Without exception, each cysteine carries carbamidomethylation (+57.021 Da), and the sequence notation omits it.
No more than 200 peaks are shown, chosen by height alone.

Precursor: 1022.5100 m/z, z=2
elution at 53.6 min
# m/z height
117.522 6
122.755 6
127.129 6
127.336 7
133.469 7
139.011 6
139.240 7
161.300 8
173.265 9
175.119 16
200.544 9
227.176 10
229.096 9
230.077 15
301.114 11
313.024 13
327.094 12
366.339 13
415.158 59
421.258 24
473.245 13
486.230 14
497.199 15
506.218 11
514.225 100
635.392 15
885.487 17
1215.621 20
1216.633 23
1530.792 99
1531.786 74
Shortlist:
  VNDNAPAFTQTSYTLFVR | 0.90
Modifications: none | Theoretical neutral mass: 2043.0062 Da | Precursor mass error: -0.3 ppm | Explained intensity: 77% | Bonds covered: 6 of 17 | Measured neutral mass: 2043.005 Da | Residues whose order the peaks leave open: V1-A5, P6-F8, T9-T11, S12-Y13, T14-L15, F16-V17
Peak annotations: 175.119 is y1; 230.077 is internal-ND; 301.114 is internal-DNA; 415.158 is internal-NDNA; 421.258 is y3; 486.230 is a5; 497.199 is b5-NH3; 514.225 is b5; 635.392 is y5; 885.487 is y7; 1215.621 is y10; 1216.633 is y10+i; 1530.792 is y13; 1531.786 is y13+i

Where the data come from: The sample was prepared from Homo sapiens. Fragmentation | HCD.